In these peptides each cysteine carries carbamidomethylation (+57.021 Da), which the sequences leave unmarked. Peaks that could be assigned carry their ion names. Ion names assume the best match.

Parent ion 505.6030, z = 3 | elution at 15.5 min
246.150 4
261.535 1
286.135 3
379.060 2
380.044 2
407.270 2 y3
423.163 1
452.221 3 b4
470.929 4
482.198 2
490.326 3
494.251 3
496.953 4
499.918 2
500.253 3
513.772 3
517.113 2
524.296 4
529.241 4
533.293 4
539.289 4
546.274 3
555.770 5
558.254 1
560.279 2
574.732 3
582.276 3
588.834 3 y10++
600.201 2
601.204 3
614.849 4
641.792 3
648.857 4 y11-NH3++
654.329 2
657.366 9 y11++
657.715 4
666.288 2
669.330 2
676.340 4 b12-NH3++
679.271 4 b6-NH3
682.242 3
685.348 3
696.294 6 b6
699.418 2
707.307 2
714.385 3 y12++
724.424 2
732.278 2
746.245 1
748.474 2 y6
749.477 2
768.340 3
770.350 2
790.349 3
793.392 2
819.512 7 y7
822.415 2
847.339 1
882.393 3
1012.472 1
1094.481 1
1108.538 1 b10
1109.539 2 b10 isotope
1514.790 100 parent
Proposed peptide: SNHLEDANKVFLK
How sure: confident, 99%
Other candidates: none found
Calculated monoisotopic mass: 1513.7889 Da; Precursor mass error: -1.1 ppm; Bond coverage: 7 of 12; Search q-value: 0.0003; Order not shown by the fragments: E5-D6, N8-V10, F11-K13

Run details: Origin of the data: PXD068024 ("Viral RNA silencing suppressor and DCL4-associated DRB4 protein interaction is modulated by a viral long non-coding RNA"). Taxon: Nicotiana benthamiana. The study searches for host protein partners of the beet necrotic yellow vein virus silencing suppressor p14 in Nicotiana benthamiana leaves. Partners were captured by anti-Flag immunoprecipitation of transiently expressed Flag-p14 (against untagged p14) and by TurboID proximity labelling of TurboID-EYFP-p14 (against TurboID-EYFP), three biological replicates per construct, followed by LC-MS/MS. Experimental condition: material: leaf; treatment: TurboID-EYFP-p14 (bait); extract: streptavidin enrichment of biotinylated proteins; dose: 200 µM biotin; time: 40 h post-infiltration plus 6 h biotin; method: timsTOF Pro 2, DDA. Digestion: trypsin.